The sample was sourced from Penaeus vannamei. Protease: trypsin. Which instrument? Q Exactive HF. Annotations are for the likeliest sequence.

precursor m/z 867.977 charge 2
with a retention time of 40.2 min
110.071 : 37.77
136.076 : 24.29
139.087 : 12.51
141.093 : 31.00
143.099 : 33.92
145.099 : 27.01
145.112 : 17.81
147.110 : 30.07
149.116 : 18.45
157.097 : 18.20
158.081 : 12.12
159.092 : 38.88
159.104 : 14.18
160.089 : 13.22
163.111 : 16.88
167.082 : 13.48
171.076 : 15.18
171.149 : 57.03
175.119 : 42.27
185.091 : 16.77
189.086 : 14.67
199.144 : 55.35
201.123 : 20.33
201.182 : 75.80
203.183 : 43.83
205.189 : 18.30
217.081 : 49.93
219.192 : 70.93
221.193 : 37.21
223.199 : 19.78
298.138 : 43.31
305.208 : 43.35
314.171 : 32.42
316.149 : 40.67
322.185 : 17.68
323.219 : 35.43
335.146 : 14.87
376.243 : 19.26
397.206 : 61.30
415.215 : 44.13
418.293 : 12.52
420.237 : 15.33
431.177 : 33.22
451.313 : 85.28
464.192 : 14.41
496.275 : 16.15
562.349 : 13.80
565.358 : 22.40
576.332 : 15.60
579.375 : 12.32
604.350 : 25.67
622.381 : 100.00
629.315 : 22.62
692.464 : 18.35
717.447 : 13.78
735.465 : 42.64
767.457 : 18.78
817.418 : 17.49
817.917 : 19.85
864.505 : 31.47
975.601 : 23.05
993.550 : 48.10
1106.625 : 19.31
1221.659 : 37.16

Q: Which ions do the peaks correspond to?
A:
171.149,a2+
199.144,b2+
298.138,internal-VDT-H2O
314.171,b3+
316.149,internal-VDT
397.206,b4-H2O+
415.215,b4+
431.177,internal-DTVD
451.313,y1+
496.275,b5-H2O+
565.358,y2+
622.381,y3+
629.315,b6+
735.465,y4+
864.505,y5+
993.550,y6+
1106.625,y7+
1221.659,y8+

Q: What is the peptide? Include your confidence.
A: VVDTVDIEELGNK[iTRAQ8plex] (99%)

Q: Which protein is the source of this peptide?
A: CDGSH iron-sulfur domain-containing protein 2 homologue (C7M84_000730, A0A423TVL8), residues 112 to 124.

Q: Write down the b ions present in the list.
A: b2, b3, b4 and b6.

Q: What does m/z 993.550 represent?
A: m/z 993.550 corresponds to y6+, i.e. the last 6 residues (EELGNK), charge 1+.